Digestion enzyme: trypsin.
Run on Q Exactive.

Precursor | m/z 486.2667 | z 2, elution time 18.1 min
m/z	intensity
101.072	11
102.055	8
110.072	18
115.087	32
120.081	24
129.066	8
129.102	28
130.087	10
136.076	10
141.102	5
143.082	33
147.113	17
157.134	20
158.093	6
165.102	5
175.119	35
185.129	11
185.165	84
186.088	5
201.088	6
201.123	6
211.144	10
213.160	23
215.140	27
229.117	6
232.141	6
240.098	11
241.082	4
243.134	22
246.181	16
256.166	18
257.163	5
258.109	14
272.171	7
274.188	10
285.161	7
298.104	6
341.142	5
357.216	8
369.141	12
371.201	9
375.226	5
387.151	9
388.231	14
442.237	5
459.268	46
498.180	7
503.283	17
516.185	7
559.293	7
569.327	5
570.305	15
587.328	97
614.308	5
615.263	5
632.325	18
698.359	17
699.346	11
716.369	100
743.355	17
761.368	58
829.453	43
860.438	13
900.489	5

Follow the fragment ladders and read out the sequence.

The precursor is at m/z 486.2667, its charge is 2+, and its neutral mass is 970.519 Da.

y series, C-terminal residue first, counted from water plus a proton (19.018):
y1 175.119: +156.101 = R
y2 274.188: +99.069 = V
y3 388.231: +114.043 = N
y4 459.268: +71.037 = A
y5 587.328: +128.060 = Q
y6 716.369: +129.041 = E
y7 829.453: +113.084 = L/I
y8 900.489: +71.036 = A
Between the last y ion and the whole peptide (MH+): 71.04 = A

b series, read from the N-terminus, starting from a proton (1.007):
b2 143.082: +142.075 = perhaps A + A
b3 256.166: +113.084 = L/I

Peptide match AALEQANVR; calc. mass 970.520 Da. The masses do not tell L from I, so that choice is not read from the ladders.

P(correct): 0.99
Assignments: 175.119 [y1], 274.188 [y2], 388.231 [y3], 459.268 [y4], 587.328 [y5], 716.369 [y6], 829.453 [y7], 900.489 [y8], 143.082 [b2], 256.166 [b3], 158.093 [y1-NH3], 257.163 [y2-NH3], 371.201 [y3-NH3], 442.237 [y4-NH3], 570.305 [y5-NH3], 699.346 [y6-NH3], 115.087 [a2], 157.134 [internal AL-CO], 185.129 [internal AL], 186.088 [internal AN], 215.140 [internal LE-CO], 240.098 [internal EQ-H2O], 243.134 [internal LE], 258.109 [internal EQ], 101.072 [Q immonium], 102.055 [E immonium]